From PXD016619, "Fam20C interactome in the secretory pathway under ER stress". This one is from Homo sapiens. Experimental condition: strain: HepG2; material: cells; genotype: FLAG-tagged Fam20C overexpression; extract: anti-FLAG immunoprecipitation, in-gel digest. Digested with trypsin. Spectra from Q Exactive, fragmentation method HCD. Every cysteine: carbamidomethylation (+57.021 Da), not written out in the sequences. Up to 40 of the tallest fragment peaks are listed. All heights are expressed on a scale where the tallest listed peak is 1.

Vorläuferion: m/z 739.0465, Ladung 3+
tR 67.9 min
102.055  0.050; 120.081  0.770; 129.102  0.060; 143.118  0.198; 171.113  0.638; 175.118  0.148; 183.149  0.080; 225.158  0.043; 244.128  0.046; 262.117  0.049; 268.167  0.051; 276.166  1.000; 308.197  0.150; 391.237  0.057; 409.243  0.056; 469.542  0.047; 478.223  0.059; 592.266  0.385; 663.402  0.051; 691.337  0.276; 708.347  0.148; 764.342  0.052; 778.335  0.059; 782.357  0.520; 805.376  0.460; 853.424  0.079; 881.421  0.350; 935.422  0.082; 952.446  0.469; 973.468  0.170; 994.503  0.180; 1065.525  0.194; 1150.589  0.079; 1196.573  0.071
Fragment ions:
* 102.055 = E immonium
* 120.081 = F immonium
* 143.118 = a2
* 171.113 = b2
* 175.118 = y1
* 262.117 = FN internal
* 268.167 = AVP internal
* 276.166 = y2
* 308.197 = PPL internal
* 409.243 = PPLT internal
* 478.223 = y4
* 592.266 = y5
* 691.337 = y6
* 805.376 = y7
* 935.422 = y8-NH3
* 952.446 = y8
* 973.468 = y17^2
* 1065.525 = y9
* 1150.589 = b11
Best match: VAVPPLTEEDVLFNVNSDTR
ID confidence: 99%
Alternatives: none found
PTMs: none
Monoisotopic mass: 2214.1168 Da
Precursor mass error: +0.4 ppm
Share of listed intensity explained: 74%
Taxon: Homo sapiens
Observed mass: 2214.118 Da
Order not shown by the fragments: V1-A2, P4-V11, S17-D18